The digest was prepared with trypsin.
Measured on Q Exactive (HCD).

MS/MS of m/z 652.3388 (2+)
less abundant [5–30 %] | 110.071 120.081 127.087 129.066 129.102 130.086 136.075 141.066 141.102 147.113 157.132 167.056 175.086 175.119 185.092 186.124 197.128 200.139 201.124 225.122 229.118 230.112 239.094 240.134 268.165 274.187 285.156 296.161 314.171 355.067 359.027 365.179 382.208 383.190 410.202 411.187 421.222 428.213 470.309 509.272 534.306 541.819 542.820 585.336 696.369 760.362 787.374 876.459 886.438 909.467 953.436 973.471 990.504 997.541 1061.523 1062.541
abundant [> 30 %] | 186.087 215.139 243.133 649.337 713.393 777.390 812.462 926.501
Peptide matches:
  ELANVQDLM(ox)VR - high, 99%
Chemical formula: C54H94N16O19S; Theoretical neutral mass: 1302.6602 Da; Error: +2.2 ppm; Bond coverage: 9 of 10; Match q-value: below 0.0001; Order taken from the database: E1-L2
Marked peaks:
- 175.119: y1
- 186.087: int(AN)
- 201.124: int(DL-CO)
- 215.139: a2
- 225.122: b2-H2O
- 229.118: int(DL)
- 243.133: b2
- 274.187: y2
- 285.156: int(ANV)
- 296.161: b3-H2O
- 314.171: b3
- 410.202: b4-H2O
- 411.187: b4-NH3
- 421.222: y3
- 428.213: b4
- 470.309: y4-CH4SO
- 509.272: b5-H2O
- 534.306: y4
- 585.336: y5-CH4SO
- 649.337: y5
- 713.393: y6-CH4SO
- 760.362: y6-NH3
- 777.390: y6
- 812.462: y7-CH4SO
- 876.459: y7
- 926.501: y8-CH4SO
- 973.471: y8-NH3
- 990.504: y8
- 997.541: y9-CH4SO